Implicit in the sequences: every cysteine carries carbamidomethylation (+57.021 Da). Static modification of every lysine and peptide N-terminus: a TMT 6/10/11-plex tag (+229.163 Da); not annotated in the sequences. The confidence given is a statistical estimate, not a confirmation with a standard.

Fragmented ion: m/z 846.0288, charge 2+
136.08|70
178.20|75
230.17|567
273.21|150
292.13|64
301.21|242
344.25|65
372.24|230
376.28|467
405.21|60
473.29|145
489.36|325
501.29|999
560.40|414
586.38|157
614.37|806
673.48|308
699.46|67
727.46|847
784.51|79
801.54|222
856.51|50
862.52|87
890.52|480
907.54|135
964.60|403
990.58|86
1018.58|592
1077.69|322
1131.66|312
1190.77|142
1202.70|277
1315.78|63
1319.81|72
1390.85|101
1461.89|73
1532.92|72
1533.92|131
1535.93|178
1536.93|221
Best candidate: AAEILYQLALK
Certainty: near certain
Modified residues: only the fixed ones
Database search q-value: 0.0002
Protein: Alpha-mannosidase 2 (Man2a1, P27046)
Protein's organism: Mus musculus
Residues the ladder does not order: none
Fragment ions: {"501.29": "b3", "727.46": "b5", "614.37": "b4", "1018.58": "b7", "230.17": "intact tag", "890.52": "b6", "376.28": "y1", "560.40": "y3", "964.60": "y6", "489.36": "y2", "1077.69": "y7", "1131.66": "b8", "673.48": "y4", "1202.70": "b9", "301.21": "b1", "372.24": "b2", "801.54": "y5", "586.38": "a4", "273.21": "a1", "473.29": "a3", "1190.77": "y8", "1390.85": "y10", "862.52": "a6", "990.58": "a7", "784.51": "y5-17", "1319.81": "y9", "136.08": "imm(Y)", "699.46": "a5", "344.25": "a2", "292.13": "internal YQ", "1315.78": "b10", "405.21": "internal LYQ"}

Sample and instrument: The biological material was derived from Mus musculus. Sample details: run type: fraction series; material: liver; genotype: Hlcs floxed; time: 24 h fasted; tmt mix: eGFP-injected control and iCre-injected Hlcs liver knockout; fraction: 24. Digest: trypsin. How were the spectra acquired? On Orbitrap Fusion Lumos, using HCD.